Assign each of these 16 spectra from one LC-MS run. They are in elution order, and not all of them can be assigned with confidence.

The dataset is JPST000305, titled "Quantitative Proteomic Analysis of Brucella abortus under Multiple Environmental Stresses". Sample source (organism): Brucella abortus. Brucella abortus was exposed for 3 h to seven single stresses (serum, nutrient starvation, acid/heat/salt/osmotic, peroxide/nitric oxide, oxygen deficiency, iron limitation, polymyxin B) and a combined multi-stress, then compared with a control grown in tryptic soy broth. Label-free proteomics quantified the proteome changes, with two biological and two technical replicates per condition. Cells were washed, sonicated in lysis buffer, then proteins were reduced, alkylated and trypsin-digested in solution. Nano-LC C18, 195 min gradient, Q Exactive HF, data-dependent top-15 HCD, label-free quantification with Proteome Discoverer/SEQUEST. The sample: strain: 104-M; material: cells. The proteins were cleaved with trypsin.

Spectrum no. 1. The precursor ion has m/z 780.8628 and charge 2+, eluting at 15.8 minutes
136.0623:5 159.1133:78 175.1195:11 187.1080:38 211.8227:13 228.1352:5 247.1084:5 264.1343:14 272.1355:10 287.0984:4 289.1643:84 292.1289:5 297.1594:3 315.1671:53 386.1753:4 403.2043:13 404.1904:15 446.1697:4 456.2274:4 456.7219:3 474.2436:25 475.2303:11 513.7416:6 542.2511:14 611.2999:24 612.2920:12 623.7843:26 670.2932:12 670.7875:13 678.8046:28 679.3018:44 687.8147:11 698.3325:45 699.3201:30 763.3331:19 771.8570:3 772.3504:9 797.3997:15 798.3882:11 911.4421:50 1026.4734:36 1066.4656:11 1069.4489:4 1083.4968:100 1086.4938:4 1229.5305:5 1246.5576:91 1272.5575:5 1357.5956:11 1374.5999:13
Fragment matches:
ion	m/z
y1	175.1195
y2	289.1643
y3	403.2043
y4	474.2436
y5	611.2999
y6	698.3325
y7	797.3997
y8	911.4421
y8++	456.2274
y9	1026.4734
y9++	513.7416
y10	1083.4968
y10++	542.2511
y11	1246.5576
y11++	623.7843
y12	1374.5999
y12++	687.8147
b2	187.1080
b3	315.1671
b12	1272.5575
y2-NH3	272.1355
y3-NH3	386.1753
y10-NH3	1066.4656
y11-NH3	1229.5305
y12-NH3	1357.5956
y12-H2O++	678.8046
y12-NH3++	679.3018
b3-H2O	297.1594
a2	159.1133
precursor-H2O++	771.8570
precursor-NH3++	772.3504
int VQ	228.1352
int QY-CO	264.1343
int GN[Deamidated]N	287.0984
int QY	292.1289
Candidate: SVQYGN[Deamidated]NVSHANNR
Match confidence: medium
Other contenders: SVQYGNNVSHAN[Deamidated]NR [very low]
Observed mass: 1559.711 Da

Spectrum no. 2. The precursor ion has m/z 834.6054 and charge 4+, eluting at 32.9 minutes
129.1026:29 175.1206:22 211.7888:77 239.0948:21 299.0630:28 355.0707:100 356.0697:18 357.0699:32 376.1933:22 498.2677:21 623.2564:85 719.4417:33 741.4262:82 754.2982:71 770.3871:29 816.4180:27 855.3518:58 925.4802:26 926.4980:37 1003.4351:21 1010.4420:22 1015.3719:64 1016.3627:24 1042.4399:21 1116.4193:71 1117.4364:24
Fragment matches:
ion	m/z
y1	175.1206
y4	376.1933
y6	623.2564
y7	754.2982
y8	855.3518
y9	1015.3719
y10	1116.4193
y21++	1042.4399
b9	1003.4351
b20++	1010.4420
Candidate: VPTSITC[Carbamidomethyl]DEC[Carbamidomethyl]SGSGAKPGSQPTTC[Carbamidomethyl]TMC[Carbamidomethyl]SGSGR selected as M+2
Match confidence: fairly high
Monoisotopic mass: 3332.3836 Da
Observed mass: 3334.392 Da (M+2 peak)

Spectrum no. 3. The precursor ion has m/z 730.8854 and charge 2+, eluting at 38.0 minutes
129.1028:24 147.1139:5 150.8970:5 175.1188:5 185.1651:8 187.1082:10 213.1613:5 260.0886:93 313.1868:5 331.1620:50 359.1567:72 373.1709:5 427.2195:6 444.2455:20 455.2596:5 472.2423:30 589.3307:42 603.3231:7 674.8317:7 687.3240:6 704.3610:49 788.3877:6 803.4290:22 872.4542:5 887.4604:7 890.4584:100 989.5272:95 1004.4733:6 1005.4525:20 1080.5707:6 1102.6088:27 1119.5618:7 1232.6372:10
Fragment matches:
ion	m/z
y1	147.1139
y5	589.3307
y6	704.3610
y7	803.4290
y8	890.4584
y9	989.5272
y10	1102.6088
b3	260.0886
b4	359.1567
b5	472.2423
y1-H2O	129.1028
y6-NH3	687.3240
y8-H2O	872.4542
a4	331.1620
a5	444.2455
int VI-CO	185.1651
int VS	187.1082
int VI	213.1613
Candidate: SGDVIVSVN[Deamidated]NQTVK
Match confidence: fairly high
Other contenders: SGDVIVSVNN[Deamidated]QTVK [very low]
Monoisotopic mass: 1459.7518 Da
Error: +3.0 ppm
Observed mass: 1459.756 Da

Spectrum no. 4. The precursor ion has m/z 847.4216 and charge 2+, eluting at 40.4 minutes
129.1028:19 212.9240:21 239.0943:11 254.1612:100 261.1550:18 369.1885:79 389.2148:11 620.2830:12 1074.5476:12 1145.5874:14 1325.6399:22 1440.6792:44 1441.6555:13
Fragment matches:
ion	m/z
y2	261.1550
y4	389.2148
y6	620.2830
y14	1440.6792
b2	254.1612
b3	369.1885
b11	1145.5874
y1-H2O	129.1028
Candidate: RPN[Deamidated]GTLISYAAC[Carbamidomethyl]GANK
Match confidence: fairly high
Monoisotopic mass: 1692.8254 Da
Error: +1.9 ppm
Observed mass: 1692.829 Da

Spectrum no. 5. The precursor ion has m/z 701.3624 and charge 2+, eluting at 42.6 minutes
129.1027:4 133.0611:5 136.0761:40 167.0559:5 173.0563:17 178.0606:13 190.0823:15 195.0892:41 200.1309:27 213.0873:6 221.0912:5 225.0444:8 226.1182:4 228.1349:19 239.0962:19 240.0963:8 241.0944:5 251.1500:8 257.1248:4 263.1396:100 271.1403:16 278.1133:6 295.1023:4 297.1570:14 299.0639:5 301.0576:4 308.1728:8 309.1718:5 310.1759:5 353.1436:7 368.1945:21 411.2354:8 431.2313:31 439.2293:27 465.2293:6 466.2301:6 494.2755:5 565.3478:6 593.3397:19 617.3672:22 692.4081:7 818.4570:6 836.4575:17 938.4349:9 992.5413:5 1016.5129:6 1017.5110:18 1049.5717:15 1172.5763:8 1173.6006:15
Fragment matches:
ion	m/z
y1	133.0611
y2	190.0823
y3	353.1436
b2	251.1500
b5	494.2755
b6	593.3397
b7	692.4081
b9	836.4575
b11	992.5413
b12	1049.5717
y2-NH3	173.0563
b9-H2O	818.4570
a6	565.3478
int GVGG	271.1403
int GGY	278.1133
Y immonium	136.0761
Candidate: HLVSGVVSGVGGYGN
Match confidence: high
Monoisotopic mass: 1400.7048 Da
Error: +3.9 ppm
Observed mass: 1400.710 Da

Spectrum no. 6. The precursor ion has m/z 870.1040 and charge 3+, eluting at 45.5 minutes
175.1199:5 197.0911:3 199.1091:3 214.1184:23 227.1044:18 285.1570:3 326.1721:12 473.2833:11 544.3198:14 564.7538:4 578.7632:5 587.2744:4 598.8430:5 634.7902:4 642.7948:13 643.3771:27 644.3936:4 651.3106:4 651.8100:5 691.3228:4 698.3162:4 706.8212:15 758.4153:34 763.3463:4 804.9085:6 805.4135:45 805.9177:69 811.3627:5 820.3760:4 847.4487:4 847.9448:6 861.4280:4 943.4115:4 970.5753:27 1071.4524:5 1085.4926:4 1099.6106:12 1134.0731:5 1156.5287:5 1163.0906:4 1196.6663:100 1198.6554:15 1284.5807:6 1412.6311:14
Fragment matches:
ion	m/z
y1	175.1199
y4	473.2833
y5	544.3198
y6	643.3771
y7	758.4153
y9	970.5753
y10	1099.6106
y11	1196.6663
y11++	598.8430
y20++	1134.0731
b2	214.1184
b3	285.1570
b7	691.3228
b10	1085.4926
b11	1156.5287
b11++	578.7632
b12	1284.5807
b12++	642.7948
b13	1412.6311
b13++	706.8212
b2-NH3	197.0911
b13-NH3++	698.3162
b15-NH3++	811.3627
int PE-CO	199.1091
int PE	227.1044
int PEV	326.1721
Candidate: VNAGPN[Deamidated]HQHEAQQPEVLDVAALNR
Match confidence: fairly high
Monoisotopic mass: 2607.2790 Da
Error: +4.3 ppm
Observed mass: 2607.290 Da

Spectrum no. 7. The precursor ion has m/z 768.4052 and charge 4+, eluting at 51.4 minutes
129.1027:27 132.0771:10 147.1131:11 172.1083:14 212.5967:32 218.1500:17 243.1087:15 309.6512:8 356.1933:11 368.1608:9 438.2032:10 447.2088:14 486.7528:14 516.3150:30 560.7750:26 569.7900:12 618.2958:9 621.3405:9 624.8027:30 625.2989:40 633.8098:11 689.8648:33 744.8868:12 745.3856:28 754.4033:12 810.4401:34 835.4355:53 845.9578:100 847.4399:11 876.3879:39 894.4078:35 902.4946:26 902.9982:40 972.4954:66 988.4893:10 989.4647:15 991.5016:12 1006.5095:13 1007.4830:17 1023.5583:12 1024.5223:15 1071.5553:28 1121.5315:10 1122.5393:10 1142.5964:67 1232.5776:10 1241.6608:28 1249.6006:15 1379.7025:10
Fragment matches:
ion	m/z
y1	147.1131
y2	218.1500
y5	516.3150
y8	835.4355
y9	972.4954
y9++	486.7528
y10	1071.5553
y11	1142.5964
y12	1241.6608
y12++	621.3405
y13++	689.8648
y15++	810.4401
y16++	845.9578
y17++	902.4946
y19++	1023.5583
b10	1024.5223
b12++	633.8098
b13	1379.7025
y1-H2O	129.1027
y14-H2O++	744.8868
y14-NH3++	745.3856
b4-H2O	368.1608
b6-H2O	618.2958
b6-H2O++	309.6512
b9-NH3	894.4078
b9-H2O++	447.2088
b10-H2O	1006.5095
b10-NH3	1007.4830
b11-NH3	1121.5315
b11-H2O++	560.7750
b12-NH3	1249.6006
b12-H2O++	624.8027
b12-NH3++	625.2989
b19-NH3++	991.5016
a2	172.1083
int NQ	243.1087
int INQ	356.1933
y17++ isotope	902.9982
b11-NH3 isotope	1122.5393
Candidate: QAADLHSSTINQIAIQHVAVHGFDAQVAK selected as M+1
Match confidence: fairly high
Monoisotopic mass: 3068.5792 Da
Observed mass: 3069.592 Da (M+1 peak)

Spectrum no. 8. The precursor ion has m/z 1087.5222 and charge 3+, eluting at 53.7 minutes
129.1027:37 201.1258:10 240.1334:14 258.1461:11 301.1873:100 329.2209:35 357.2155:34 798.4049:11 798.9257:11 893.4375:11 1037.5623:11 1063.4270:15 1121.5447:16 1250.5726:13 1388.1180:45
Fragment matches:
ion	m/z
y3	301.1873
y8	893.4375
y10	1121.5447
y11	1250.5726
b2	201.1258
b3	258.1461
b4	357.2155
b10	1037.5623
y1-H2O	129.1027
b3-H2O	240.1334
a4	329.2209
Candidate: VTGVKPGFNHHEEN[Deamidated]GVSAFEEVTEQSFPGK selected as M+2
Match confidence: medium
Other contenders: VTGVKPGFN[Deamidated]HHEENGVSAFEEVTEQSFPGK selected as M+2 [very low]
Observed mass: 3259.545 Da (M+2 peak)

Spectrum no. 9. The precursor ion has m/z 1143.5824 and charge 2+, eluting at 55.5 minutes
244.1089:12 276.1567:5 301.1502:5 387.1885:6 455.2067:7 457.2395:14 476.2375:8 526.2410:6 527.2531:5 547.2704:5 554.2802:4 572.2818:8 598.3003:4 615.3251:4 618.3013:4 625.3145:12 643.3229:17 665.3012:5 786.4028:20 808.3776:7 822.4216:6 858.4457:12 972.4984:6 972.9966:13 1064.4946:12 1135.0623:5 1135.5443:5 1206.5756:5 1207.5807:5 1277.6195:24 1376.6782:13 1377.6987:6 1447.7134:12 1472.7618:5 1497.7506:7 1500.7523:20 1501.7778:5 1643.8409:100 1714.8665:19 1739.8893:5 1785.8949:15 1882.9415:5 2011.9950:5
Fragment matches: none made
Candidate: no reliable match
Observed mass: 2285.150 Da

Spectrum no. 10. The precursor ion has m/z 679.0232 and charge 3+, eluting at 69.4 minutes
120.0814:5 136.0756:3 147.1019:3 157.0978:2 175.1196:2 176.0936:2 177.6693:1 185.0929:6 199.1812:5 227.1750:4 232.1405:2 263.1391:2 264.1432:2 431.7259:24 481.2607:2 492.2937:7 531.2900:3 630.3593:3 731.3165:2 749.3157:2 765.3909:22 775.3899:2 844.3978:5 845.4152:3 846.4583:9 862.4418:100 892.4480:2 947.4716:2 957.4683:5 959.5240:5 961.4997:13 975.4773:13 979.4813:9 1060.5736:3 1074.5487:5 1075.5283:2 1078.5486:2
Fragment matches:
ion	m/z
y1	175.1196
y2	232.1405
y4	492.2937
y7	765.3909
y8	862.4418
y8++	431.7259
y9	961.4997
y9++	481.2607
y10	1060.5736
b2	227.1750
b10	975.4773
b11	1074.5487
y8-NH3	845.4152
b10-H2O	957.4683
a2	199.1812
int PS-CO	157.0978
int PS	185.0929
F immonium	120.0814
Y immonium	136.0756
Candidate: LLAGGN[Deamidated]GYDLVVPSGEFLGR
Match confidence: fairly high
Monoisotopic mass: 2034.0422 Da
Error: +2.7 ppm
Observed mass: 2034.048 Da

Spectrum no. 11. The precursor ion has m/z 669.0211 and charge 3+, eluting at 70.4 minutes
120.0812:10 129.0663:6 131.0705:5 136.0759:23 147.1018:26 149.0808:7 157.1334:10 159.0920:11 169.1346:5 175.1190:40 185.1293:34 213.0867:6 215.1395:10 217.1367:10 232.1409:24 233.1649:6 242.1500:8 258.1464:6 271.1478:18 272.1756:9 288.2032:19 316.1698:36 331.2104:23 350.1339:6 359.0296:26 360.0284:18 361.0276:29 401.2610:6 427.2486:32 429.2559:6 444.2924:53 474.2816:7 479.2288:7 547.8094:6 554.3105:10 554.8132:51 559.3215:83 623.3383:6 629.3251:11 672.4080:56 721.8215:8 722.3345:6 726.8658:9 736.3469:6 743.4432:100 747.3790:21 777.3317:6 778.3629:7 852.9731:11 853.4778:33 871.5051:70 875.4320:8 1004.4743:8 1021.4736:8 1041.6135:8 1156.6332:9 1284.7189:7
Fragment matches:
ion	m/z
y1	175.1190
y2	232.1409
y3	331.2104
y4	444.2924
y5	559.3215
y6	672.4080
y7	743.4432
y8	871.5051
y10	1041.6135
y11	1156.6332
b2	185.1293
b3	316.1698
b4	429.2559
b10	1021.4736
y8-H2O++	427.2486
a2	157.1334
a4	401.2610
int GA	129.0663
int IQ	242.1500
int YEG	350.1339
Y immonium	136.0759
Candidate: IAMIYEGAN[Deamidated]GIQALDLVGR
Match confidence: fairly high
Monoisotopic mass: 2004.0350 Da
Error: +3.2 ppm
Observed mass: 2004.041 Da

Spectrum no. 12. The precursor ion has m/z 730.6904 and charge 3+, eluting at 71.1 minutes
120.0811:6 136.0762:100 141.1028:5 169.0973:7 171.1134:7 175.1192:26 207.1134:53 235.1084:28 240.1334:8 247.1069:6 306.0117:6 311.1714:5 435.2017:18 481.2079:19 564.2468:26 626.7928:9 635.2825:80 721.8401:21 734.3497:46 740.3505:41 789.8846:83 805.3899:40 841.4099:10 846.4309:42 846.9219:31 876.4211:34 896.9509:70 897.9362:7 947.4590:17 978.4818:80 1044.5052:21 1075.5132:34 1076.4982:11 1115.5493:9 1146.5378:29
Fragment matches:
ion	m/z
y1	175.1192
y3	435.2017
y4	564.2468
y5	635.2825
y6	734.3497
y7	805.3899
y8	876.4211
y9	947.4590
y10	1044.5052
y11	1115.5493
y12++	626.7928
y14++	740.3505
y15++	789.8846
y16++	846.4309
y17++	896.9509
y18++	978.4818
b2	235.1084
b9	1075.5132
b10	1146.5378
b4-H2O	481.2079
a2	207.1134
int AP-CO	141.1028
int AP	169.0973
int AV	171.1134
int APA	240.1334
int APAA	311.1714
Y immonium	136.0762
Candidate: AYYTLVNIDAPAAAVAEMER with a sodium ion in place of a proton (+21.982 Da); the site is not settled
Match confidence: fairly high
Observed mass: 2189.049 Da

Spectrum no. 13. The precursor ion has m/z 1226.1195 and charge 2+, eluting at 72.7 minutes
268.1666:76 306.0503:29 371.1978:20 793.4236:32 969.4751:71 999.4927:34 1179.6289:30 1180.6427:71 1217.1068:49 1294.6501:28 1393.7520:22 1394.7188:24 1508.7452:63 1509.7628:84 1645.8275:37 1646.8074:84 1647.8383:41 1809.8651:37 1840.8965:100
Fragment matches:
ion	m/z
y7	793.4236
y11	1179.6289
y12	1294.6501
y13	1393.7520
y14	1508.7452
y15	1645.8275
b3-H2O	268.1666
precursor-NH3++	1217.1068
y11 isotope	1180.6427
Candidate: ATLIDGAYHDVDSSVLAFEIASR selected as M+1
Match confidence: fairly high
Monoisotopic mass: 2449.2125 Da
Observed mass: 2450.224 Da (M+1 peak)

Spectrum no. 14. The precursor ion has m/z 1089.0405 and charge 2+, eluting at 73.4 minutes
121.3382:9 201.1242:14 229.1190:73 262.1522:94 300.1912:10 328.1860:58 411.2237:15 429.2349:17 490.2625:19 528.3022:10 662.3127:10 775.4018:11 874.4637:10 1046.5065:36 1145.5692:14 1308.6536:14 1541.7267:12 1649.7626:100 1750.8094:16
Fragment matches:
ion	m/z
y2	262.1522
y4	490.2625
y6	662.3127
y7	775.4018
y8	874.4637
y10	1046.5065
y11	1145.5692
y12	1308.6536
y15	1649.7626
y16	1750.8094
b2	229.1190
b3	328.1860
b5	528.3022
a2	201.1242
a3	300.1912
int EVVT	429.2349
Candidate: VEVVTPEDYVGDVIGDLN[Deamidated]SR
Match confidence: high
Monoisotopic mass: 2176.0536 Da
Error: +5.9 ppm
Observed mass: 2176.066 Da

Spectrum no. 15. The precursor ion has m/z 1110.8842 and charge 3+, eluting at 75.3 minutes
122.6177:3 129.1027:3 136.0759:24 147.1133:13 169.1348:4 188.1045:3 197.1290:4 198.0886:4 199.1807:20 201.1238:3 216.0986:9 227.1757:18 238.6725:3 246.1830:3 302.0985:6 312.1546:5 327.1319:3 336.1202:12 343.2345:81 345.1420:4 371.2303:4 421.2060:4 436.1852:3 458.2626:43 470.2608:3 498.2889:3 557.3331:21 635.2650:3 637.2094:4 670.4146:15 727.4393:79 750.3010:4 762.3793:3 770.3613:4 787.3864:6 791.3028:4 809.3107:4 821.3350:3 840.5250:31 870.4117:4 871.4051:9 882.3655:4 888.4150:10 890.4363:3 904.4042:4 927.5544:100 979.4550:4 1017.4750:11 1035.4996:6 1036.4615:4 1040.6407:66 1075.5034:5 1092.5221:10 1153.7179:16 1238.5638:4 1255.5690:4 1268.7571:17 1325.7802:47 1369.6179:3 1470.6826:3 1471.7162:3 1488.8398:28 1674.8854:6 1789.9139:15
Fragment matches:
ion	m/z
y1	147.1133
y2	246.1830
y3	343.2345
y4	458.2626
y5	557.3331
y6	670.4146
y7	727.4393
y8	840.5250
y9	927.5544
y10	1040.6407
y11	1153.7179
y12	1268.7571
y13	1325.7802
y14	1488.8398
y16	1674.8854
y17	1789.9139
b2	227.1757
b4	470.2608
b7	787.3864
b9	1035.4996
b10	1092.5221
b11	1255.5690
b12	1369.6179
b13	1470.6826
y1-H2O	129.1027
b7-NH3	770.3613
b8-H2O	870.4117
b8-NH3	871.4051
b9-H2O	1017.4750
b10-NH3	1075.5034
b11-NH3	1238.5638
a2	199.1807
int PV-CO	169.1348
int NT-CO	188.1045
int PV	197.1290
int NT-H2O	198.0886
int IS	201.1238
int NT	216.0986
int N[Deamidated]GE	302.0985
int VDP	312.1546
int ENT-H2O	327.1319
int YGD	336.1202
int ENT	345.1420
int ISLG	371.2303
int GYNT	436.1852
Y immonium	136.0759
Candidate: ILENTSETFGYNTAN[Deamidated]GEYGDLISLGIVDPVK
Match confidence: fairly high
Monoisotopic mass: 3329.6191 Da
Error: +3.5 ppm
Observed mass: 3329.631 Da

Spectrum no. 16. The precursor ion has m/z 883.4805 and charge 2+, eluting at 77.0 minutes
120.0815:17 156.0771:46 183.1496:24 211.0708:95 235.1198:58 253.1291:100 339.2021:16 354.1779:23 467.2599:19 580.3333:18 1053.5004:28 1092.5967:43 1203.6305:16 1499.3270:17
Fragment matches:
ion	m/z
y1	156.0771
y2	253.1291
y3	354.1779
y4	467.2599
y10	1092.5967
y2-H2O	235.1198
y11-NH3	1203.6305
int PLQ	339.2021
F immonium	120.0815
Candidate: FSTPLQGLENVILTPH
Match confidence: fairly high
Monoisotopic mass: 1764.9410 Da
Error: +3.1 ppm
Observed mass: 1764.946 Da